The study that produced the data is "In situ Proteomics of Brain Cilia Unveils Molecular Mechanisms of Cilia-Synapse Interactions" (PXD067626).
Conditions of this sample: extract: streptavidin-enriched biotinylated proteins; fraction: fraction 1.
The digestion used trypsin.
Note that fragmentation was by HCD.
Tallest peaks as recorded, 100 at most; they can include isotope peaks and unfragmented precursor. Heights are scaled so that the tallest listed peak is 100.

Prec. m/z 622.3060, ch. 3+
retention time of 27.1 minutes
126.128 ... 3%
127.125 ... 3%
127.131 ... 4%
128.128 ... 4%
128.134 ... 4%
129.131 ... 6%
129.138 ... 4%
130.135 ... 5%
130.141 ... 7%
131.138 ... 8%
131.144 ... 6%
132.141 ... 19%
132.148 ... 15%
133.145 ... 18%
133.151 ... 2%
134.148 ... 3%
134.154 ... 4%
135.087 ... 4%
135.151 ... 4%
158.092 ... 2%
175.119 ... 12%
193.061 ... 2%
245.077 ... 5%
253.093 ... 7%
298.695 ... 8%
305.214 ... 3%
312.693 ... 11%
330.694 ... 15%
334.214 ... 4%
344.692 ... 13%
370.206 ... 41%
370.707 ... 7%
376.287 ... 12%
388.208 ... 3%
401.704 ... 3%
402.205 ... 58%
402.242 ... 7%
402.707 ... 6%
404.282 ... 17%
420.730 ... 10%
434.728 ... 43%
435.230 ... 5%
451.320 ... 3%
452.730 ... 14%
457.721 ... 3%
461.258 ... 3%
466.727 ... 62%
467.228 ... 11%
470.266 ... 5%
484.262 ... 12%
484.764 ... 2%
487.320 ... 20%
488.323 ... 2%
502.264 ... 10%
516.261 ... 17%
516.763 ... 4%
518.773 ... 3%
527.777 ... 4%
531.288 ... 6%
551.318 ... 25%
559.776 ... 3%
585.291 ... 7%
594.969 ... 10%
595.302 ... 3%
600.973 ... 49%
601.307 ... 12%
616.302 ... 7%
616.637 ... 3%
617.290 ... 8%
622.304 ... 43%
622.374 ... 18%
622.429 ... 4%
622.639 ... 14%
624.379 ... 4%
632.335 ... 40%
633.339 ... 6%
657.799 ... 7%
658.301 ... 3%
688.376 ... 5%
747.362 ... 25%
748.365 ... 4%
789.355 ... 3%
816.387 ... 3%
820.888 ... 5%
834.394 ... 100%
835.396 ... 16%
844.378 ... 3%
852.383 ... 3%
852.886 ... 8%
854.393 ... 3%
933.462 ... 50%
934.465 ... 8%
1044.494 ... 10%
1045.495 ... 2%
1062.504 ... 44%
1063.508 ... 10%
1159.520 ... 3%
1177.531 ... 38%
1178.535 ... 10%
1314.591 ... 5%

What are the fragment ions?
175.119: y_1 +R, 402.242: y_3 +NI, 531.288: y_4 +E, 632.335: y_5 +T, 747.362: y_6 +D, 834.394: y_7 +S, 933.462: y_8 +V, 1062.504: y_9 +E, 1177.531: y_10 +D, 1314.591: y_11 +H, 657.799: y_11 2+, 404.282: b_1 +(+304.21)-V, 551.318: b_2 +M(+15.99), 688.376: b_3 +H, 344.692: b_3 2+, 402.205: b_4 2+ +D, 466.727: b_5 2+ +E, 516.261: b_6 2+ +V, 559.776: b_7 2+ +S, 617.290: b_8 2+ +D, 789.355: b_11 2+ +TEN, 158.092: y_1-NH3, 816.387: y_7-H2O, 1044.494: y_9-H2O, 1159.520: y_10-H2O, 487.320: b_2-CH4SO, 624.379: b_3-CH4SO, 457.721: b_5-H2O 2+, 376.287: a_1, 600.973: precursor-CH4SO 3+, 616.302: precursor-H2O 3+, 622.304: precursor 3+, 245.077: int(DE), 253.093: int(HD), 305.214: tag ion, 126.128: tag reporter, 127.125: tag reporter, 127.131: tag reporter, 128.128: tag reporter, 128.134: tag reporter, 129.131: tag reporter, 129.138: tag reporter, 130.135: tag reporter, 130.141: tag reporter, 131.138: tag reporter, 131.144: tag reporter, 132.141: tag reporter, 132.148: tag reporter, 133.145: tag reporter, 133.151: tag reporter, 134.148: tag reporter, 134.154: tag reporter, 135.151: tag reporter, 402.707: b_4 2+ 13C, 467.228: b_5 2+ 13C, 488.323: b_2-CH4SO 13C, 516.763: b_6 2+ 13C, 601.307: precursor-CH4SO 3+ 13C, 616.637: precursor-H2O 3+ 13C, 622.639: precursor 3+ 13C, 633.339: y_5 13C, 658.301: y_11 2+ 13C, 748.365: y_6 13C, 835.396: y_7 13C, 934.465: y_8 13C, 1045.495: y_9-H2O 13C, 1063.508: y_9 13C, 1178.535: y_10 13C

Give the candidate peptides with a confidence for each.
1) (+304.21)-VM(+15.99)HDEVSDTENIR [99%]

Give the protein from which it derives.
Ras-specific guanine nucleotide-releasing factor 2 (Rasgrf2, P70392), residues 425 to 437.